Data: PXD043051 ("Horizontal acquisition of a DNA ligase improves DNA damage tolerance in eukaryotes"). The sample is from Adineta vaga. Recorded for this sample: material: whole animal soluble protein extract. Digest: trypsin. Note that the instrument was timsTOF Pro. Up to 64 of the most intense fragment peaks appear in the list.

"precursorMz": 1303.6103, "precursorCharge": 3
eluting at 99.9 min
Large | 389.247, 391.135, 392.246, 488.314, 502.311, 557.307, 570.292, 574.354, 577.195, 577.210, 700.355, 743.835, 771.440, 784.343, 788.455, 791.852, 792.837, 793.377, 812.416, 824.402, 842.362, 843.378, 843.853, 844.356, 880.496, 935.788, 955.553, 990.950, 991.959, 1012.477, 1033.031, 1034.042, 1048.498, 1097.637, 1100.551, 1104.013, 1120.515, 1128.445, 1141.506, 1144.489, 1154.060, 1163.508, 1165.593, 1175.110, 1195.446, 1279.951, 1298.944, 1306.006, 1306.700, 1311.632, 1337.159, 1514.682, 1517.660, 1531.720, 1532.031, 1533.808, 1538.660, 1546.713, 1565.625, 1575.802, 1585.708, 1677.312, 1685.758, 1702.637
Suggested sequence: YLLALDVSGSMSC[Carbamidomethyl]GTINGSPSITPAVGSC[Carbamidomethyl]AM[Oxidation]C[Carbamidomethyl]M[Oxidation]VTLR, probability 0.60; alternatively anything else, probability 0.40
Precursor neutral mass: 3907.809 Da
What each peak is:
mz,ion
389.25,y3
488.31,y4
574.35,b5
784.34,y14-NH3²⁺
788.46,b7
843.38,y15²⁺
991.96,y18²⁺
1517.66,y29²⁺
1685.76,y15